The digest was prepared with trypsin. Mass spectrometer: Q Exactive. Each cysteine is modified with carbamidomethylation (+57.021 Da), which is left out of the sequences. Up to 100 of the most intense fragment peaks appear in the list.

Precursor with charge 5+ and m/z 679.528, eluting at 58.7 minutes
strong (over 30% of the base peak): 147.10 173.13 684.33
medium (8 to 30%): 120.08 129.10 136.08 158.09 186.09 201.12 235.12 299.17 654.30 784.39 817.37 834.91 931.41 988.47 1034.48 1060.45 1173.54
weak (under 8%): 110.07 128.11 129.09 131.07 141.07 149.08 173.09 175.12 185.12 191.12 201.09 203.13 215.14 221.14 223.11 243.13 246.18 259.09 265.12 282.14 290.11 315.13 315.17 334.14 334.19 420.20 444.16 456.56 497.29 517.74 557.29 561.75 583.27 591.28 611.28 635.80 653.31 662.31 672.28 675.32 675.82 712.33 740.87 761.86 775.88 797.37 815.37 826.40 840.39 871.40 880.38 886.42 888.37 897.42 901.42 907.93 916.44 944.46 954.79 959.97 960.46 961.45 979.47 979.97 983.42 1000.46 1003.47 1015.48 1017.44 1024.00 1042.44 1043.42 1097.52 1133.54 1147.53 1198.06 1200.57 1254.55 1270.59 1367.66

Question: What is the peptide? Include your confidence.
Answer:
- TVNAEELDKAEFAGSYTSLPHVHGNNDNHVK - 0.99

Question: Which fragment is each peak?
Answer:
* 246.18 = y2
* 497.29 = y4
* 840.39 = y7
* 897.42 = y8
* 1034.48 = y9
* 517.74 = y9++
* 1133.54 = y10
* 1270.59 = y11
* 635.80 = y11++
* 1367.66 = y12
* 684.33 = y12++
* 456.56 = y12+++
* 740.87 = y13++
* 784.39 = y14++
* 834.91 = y15++
* 916.44 = y16++
* 959.97 = y17++
* 988.47 = y18++
* 1024.00 = y19++
* 1097.52 = y20++
* 960.46 = y26+++
* 1003.47 = y27+++
* 201.12 = b2
* 315.17 = b3
* 1200.57 = b11
* 129.10 = y1-H2O
* 880.38 = y8-NH3
* 1017.44 = y9-NH3
* 675.32 = y12-H2O++
* 675.82 = y12-NH3++
* 775.88 = y14-NH3++
* 826.40 = y15-NH3++
* 907.93 = y16-NH3++
* 979.47 = y18-H2O++
* 979.97 = y18-NH3++
* 1015.48 = y19-NH3++
* 173.13 = a2
* 173.09 = int. AE-CO
* 201.09 = int. AE
* 215.14 = int. EL-CO
* 235.12 = int. PH
* 243.13 = int. EL
* 259.09 = int. EE
* 265.12 = int. YT
* 315.13 = int. NAE
* 334.19 = int. PHV
* 110.07 = Imm-H
* 120.08 = Imm-F
* 136.08 = Imm-Y
Apparently also in the isolation window: NALENYAYNMR (2+), giving y1 175.12, b2 186.09, b3 299.17, y3 420.20, y4 583.27, y5 654.30, y6 817.37, y7 931.41, y8 1060.45, y9 1173.54